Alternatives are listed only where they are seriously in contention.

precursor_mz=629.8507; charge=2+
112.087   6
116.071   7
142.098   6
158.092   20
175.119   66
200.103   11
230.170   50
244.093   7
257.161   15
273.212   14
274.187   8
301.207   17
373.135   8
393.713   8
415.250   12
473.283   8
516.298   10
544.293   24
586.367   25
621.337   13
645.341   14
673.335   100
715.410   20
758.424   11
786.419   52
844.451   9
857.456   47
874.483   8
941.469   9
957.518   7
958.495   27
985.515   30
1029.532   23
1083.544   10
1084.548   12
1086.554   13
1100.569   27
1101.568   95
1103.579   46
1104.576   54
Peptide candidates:
  [TMT6plex]-ANEEIAQVR | firm
Elemental formula: C50[13C]4H92N15[15N]O18
Calculated mass: 1257.6880 Da
Precursor error: -0.9 ppm
Explained intensity: 67%
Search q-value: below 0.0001
Fragment annotation: y1 at 175.12, y2 at 274.19, y4 at 473.28, y5 at 586.37, y6 at 715.41, y7 at 844.45, y8 at 958.50, b1 at 301.21, b2 at 415.25, b3 at 544.29, b4 at 673.34, b5 at 786.42, b6 at 857.46, b7 at 985.52, y1-NH3 at 158.09, y2-NH3 at 257.16, y8-NH3 at 941.47, a1 at 273.21, a3 at 516.30, a4 at 645.34, a5 at 758.42, a7 at 957.52, parent-NH3++ at 621.34, internal AQ at 200.10, internal NE at 244.09, internal NEE at 373.14, Imm-R-NH3 at 112.09, intact tag at 230.17

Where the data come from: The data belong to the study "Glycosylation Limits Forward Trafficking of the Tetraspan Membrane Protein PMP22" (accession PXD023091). Source organism: Homo sapiens. Experimental condition: strain: HEK293; material: cell lysate; treatment: anti-myc co-immunoprecipitation (PMP22 bait); extract: anti-myc immunoprecipitate; method: TMT 6-plex, MudPIT LC-MS/MS. Proteolysis was carried out with trypsin. Fragmentation | HCD.